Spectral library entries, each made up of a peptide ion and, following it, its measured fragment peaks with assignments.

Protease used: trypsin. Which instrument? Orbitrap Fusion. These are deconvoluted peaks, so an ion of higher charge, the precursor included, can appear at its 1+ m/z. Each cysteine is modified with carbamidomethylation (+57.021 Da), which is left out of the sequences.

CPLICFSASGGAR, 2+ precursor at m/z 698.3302
101.071 10
102.055 12
110.072 12
115.022 7
120.081 24 F immonium
129.102 24
133.043 8 a1+
136.076 18
141.102 6
143.083 5
147.113 13
155.081 9
157.097 14
159.077 8
159.091 10
160.043 21
167.082 14
171.149 24
173.092 26
173.128 10
175.119 24 y1+
178.053 56
183.149 9
185.092 21
187.109 5
192.015 19
199.145 6
201.087 18
201.124 6
210.025 100
211.144 9
217.084 6
217.137 14
220.064 19
220.707 5
220.732 6
221.084 11
225.043 4
239.094 13
240.134 8
252.035 30
258.090 8 b2+
280.166 10
299.062 7
300.155 5
311.133 7
343.235 9
371.175 72 b3+
456.260 4 a4+
484.257 7 b4+
518.273 4 y6+
605.298 11 y7+
671.345 13
704.836 8
752.364 14 y8+
882.444 4
898.414 8
912.396 55 y9+
945.946 16
1025.476 17 y10+
1138.555 4 y11+
1593.730 43
1706.807 25
1793.849 45
Probability: 0.99

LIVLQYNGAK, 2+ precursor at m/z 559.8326
101.072 5 Q immonium
110.072 4
120.081 10
129.102 10 y1-H2O+
130.086 6 y1-NH3+
131.081 39
136.076 18 Y immonium
141.066 3
143.118 3
144.048 7
145.032 5
147.113 8 y1+
159.077 20
159.091 5
160.043 4
169.133 4
175.119 5
176.020 7
178.016 5
185.165 7
187.947 7
193.098 4
198.088 4
199.072 4
199.180 46 a2+
204.949 5
205.957 16
207.113 5
220.525 3
221.733 5
227.176 26 b2+
240.135 3
242.150 5
247.949 9
249.947 10
258.145 6 y3-NH3+
263.943 28
267.959 6
275.172 7 y3+
289.961 19
291.957 15
295.914 15
299.934 6
307.970 12
309.968 9
326.244 5 b3+
340.941 4
341.942 5
349.982 99
351.979 100
383.949 3
389.212 4 y4+
424.969 4
425.963 7
426.969 14
442.983 5
445.277 8
552.278 8 y5+
631.355 13
680.332 7 y6+
780.470 4
793.419 16 y7+
892.488 19 y8+
960.507 4
Probability: 0.99

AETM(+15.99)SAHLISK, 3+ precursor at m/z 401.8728
102.055 40 E immonium
110.060 5
110.071 18 H immonium
112.087 3
120.080 3
126.013 3
129.102 41 y1-H2O+
130.086 19 y1-NH3+
136.075 5
141.102 6
147.113 32 y1+
150.055 6
151.062 7
155.081 26
155.118 11
157.097 10
158.093 5
167.081 3
173.092 75 a2+
173.128 4
175.119 44
183.113 18
185.092 12
187.143 3
188.037 4
199.179 3
200.139 77
201.087 28 b2+
201.123 20
202.082 6
211.108 6
214.053 10
215.139 5
216.134 8 y2-H2O+
221.109 4
228.134 15
234.145 37 y2+
249.089 7
251.149 5
262.150 8
272.136 3
272.171 8
296.134 5 int. SAH
347.227 10 y3+
367.070 12
367.207 4
375.234 6
385.218 5
409.217 8 int. SAHL
418.992 6
419.994 44
460.313 6 y4+
489.278 17
502.264 6 y9++
522.301 6
558.293 7
573.305 6
576.310 100
597.368 7 y5+
668.408 4 y6+
689.389 3
699.379 26
755.442 22 y7+
939.527 6 y9-CH4SO+
Probability: 0.99

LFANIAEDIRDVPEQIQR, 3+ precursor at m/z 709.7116
101.071 6 Q immonium
110.072 2
120.081 81 F immonium
129.103 4
130.065 3
133.061 3
136.076 7
143.118 3
159.092 6
160.043 2
173.092 3
175.119 7 y1+
178.055 6
182.207 2
183.112 3
186.088 10 int. AN
187.145 2
191.118 6 int. FA-CO
192.015 3
200.140 5
210.026 6
219.112 3 int. FA
221.130 3
222.190 2
230.114 3
233.165 73 a2+
242.148 4 int. QI
255.097 2
261.160 39 b2+
332.196 7 b3+
333.155 4 int. FAN
339.121 2
401.220 6
431.241 3
446.242 5 b4+
501.270 5
544.310 3 y4+
559.326 2 b5+
628.364 3
749.380 4 y12++
770.411 15 y6+
784.903 29 y13++
785.414 18
841.446 7 y14++
869.482 3 y7+
890.457 3
898.470 25 y15++
925.974 2
985.486 3
998.492 5
1253.697 36 y10+
1307.678 3
1319.961 3
1866.965 100 y16+
2014.017 14 y17+
Probability: 0.99